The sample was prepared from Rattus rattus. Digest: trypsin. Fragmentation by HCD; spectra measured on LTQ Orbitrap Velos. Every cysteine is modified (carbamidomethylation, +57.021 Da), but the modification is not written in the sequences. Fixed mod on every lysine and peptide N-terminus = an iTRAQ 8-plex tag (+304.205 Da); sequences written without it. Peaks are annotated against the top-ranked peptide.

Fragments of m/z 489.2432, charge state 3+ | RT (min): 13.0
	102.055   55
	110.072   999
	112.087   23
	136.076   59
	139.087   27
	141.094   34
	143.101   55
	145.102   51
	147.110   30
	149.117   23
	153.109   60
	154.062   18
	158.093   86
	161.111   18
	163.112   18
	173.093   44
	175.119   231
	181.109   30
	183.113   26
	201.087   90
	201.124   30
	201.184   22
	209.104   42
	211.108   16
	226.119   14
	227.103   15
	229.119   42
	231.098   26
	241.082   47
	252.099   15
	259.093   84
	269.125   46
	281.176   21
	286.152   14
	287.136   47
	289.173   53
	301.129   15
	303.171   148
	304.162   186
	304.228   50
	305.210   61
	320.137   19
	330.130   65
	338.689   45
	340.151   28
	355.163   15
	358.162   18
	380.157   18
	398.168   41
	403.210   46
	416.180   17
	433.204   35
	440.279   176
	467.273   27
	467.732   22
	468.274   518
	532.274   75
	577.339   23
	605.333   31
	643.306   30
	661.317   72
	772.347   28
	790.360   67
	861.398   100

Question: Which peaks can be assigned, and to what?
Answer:
mz,ion
175.119,y1 +R
304.162,y2 +E
433.204,y3 +E
532.274,y4 +V
661.317,y5 +E
790.360,y6 +E
861.398,y7 +A
468.274,b1 +Y
605.333,b2 +H
303.171,b2^2
338.689,b3^2 +A
403.210,b4^2 +E
467.732,b5^2 +E
158.093,y1-17
286.152,y2-18
287.136,y2-17
416.180,y3-17
643.306,y5-18
772.347,y6-18
440.279,a1
577.339,a2
173.093,int(AE-28)
181.109,int(HA-28)
201.087,int(AE)
201.124,int(EV-28)
209.104,int(HA)
211.108,int(EV-18)
229.119,int(EV)
231.098,int(EE-28)
241.082,int(EE-18)
259.093,int(EE)
330.130,int(AEE)
340.151,int(EEV-18)
358.162,int(EEV)
102.055,imm. E
110.072,imm. H
112.087,imm. R-17
136.076,imm. Y
305.210,intact tag

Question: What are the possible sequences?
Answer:
- YHAEEVEER (firm)

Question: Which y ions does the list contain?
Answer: y1, y2, y3, y4, y5, y6 and y7.